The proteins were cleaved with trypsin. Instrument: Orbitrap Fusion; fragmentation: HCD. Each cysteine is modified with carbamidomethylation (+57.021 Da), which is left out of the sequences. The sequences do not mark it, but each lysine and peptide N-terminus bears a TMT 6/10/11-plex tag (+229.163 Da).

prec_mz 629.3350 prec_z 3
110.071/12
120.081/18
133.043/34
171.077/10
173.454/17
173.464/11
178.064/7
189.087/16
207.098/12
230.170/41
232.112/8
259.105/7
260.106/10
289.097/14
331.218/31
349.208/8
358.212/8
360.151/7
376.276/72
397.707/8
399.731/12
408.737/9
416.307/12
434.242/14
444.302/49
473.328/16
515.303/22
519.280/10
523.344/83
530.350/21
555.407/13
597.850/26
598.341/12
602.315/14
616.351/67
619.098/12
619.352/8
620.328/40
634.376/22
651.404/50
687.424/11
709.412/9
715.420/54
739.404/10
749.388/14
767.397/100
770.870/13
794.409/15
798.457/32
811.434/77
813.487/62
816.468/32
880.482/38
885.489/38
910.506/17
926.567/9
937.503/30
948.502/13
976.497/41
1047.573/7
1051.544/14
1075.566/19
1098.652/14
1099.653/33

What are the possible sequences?
IGDTVTCVCQFK
Match confidence: confident, 99%
Alternative assignments: -

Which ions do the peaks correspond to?
mz,ion
120.08,Imm-F
133.04,Imm-C(cam)
230.17,tag ion
232.11,internal-CV-CO
260.11,internal-CV
289.10,internal-CQ
376.28,y1
397.71,y4-NH3++
515.30,b3
523.34,y2
598.34,b4-H2O
616.35,b4
634.38,y3-NH3
651.40,y3
687.42,a5
715.42,b5
794.41,y4-NH3
798.46,b6-H2O
811.43,y4
816.47,b6
910.51,y5
948.50,a7
976.50,b7
1047.57,a8
1075.57,b8